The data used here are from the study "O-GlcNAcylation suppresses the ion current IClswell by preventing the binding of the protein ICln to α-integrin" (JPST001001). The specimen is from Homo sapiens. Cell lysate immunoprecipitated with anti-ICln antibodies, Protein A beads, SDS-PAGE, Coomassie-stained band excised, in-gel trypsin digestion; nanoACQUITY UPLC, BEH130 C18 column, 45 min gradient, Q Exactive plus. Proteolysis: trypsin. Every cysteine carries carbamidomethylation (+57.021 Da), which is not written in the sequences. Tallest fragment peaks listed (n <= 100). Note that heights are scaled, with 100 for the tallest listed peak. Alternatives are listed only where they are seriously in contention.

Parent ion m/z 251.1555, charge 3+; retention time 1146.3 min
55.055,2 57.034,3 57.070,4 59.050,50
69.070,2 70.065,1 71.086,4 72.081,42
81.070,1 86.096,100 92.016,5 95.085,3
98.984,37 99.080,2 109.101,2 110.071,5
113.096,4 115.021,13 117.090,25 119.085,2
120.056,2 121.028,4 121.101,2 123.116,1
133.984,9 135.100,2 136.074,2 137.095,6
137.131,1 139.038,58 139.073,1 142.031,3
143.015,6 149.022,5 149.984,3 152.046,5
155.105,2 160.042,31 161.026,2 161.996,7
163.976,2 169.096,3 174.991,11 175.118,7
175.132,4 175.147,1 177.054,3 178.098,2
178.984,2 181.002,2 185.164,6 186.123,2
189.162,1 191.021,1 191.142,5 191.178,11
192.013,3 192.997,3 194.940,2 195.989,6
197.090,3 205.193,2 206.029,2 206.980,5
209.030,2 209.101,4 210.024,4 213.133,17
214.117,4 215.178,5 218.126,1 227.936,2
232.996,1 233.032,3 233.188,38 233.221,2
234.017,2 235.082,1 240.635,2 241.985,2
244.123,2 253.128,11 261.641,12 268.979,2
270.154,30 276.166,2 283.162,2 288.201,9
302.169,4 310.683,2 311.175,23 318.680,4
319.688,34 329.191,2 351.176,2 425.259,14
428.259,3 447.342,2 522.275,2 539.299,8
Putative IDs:
* LVGGLHR [about even, 60%]
* LVGGHLR [less likely, 5%]
These differ by one swap of neighbours.
Annotated peaks for the leading candidate: imm(V) = 72.081, imm(L/I) = 86.096, imm(H) = 110.071, y1 = 175.118, a2 = 185.164, y3^2 = 213.133, int(VGG) = 214.117, y5-NH3^2 = 261.641, y5^2 = 270.154, y6-NH3^2 = 311.175, y6^2 = 319.688, y3 = 425.259, y5-NH3 = 522.275, y5 = 539.299